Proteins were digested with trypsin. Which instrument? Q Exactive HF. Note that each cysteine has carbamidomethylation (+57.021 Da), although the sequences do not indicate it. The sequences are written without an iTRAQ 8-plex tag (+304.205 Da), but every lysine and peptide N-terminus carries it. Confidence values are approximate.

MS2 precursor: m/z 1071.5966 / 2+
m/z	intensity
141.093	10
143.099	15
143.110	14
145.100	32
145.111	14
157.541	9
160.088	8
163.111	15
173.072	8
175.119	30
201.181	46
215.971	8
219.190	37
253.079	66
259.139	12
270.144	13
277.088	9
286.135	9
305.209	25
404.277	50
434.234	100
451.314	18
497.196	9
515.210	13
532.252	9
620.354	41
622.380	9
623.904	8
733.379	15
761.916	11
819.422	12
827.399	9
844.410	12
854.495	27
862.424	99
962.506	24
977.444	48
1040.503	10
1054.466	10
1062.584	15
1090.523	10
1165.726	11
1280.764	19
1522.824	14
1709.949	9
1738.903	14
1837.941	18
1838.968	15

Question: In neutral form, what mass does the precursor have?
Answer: From (m/z − 1.00728) × 2 we get 2141.179 Da.

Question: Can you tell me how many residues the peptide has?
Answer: A total of 14 residues.

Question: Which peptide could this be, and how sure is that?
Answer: VTDKIN(+0.98)ELADSATR
ID confidence: firm
Other contenders: none

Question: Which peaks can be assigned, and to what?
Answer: 175.119: y1 | 259.139: y2-NH3 | 305.209: tag ion | 404.277: b1 | 434.234: y4 | 620.354: b3 | 733.379: y7 | 761.916: y11++ | 819.422: y12++ | 844.410: y8-H2O | 862.424: y8 | 977.444: y9 | 1062.584: precursor-H2O++ | 1090.523: y10 | 1165.726: b5 | 1280.764: b6 | 1522.824: y11 | 1738.903: y13

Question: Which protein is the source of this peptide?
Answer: Receptor expression-enhancing protein (C7M84_005694, A0A423TGZ0), residues 169 to 182; it is shared, with other genes numbering 1.

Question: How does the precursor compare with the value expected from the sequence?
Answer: The computed m/z is 1071.5967; the error is therefore -0.1 ppm.

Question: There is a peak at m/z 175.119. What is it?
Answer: m/z 175.119 corresponds to y1, i.e. the last residue (R), charge 1+.

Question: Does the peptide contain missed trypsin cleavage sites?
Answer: 1 found, after K4.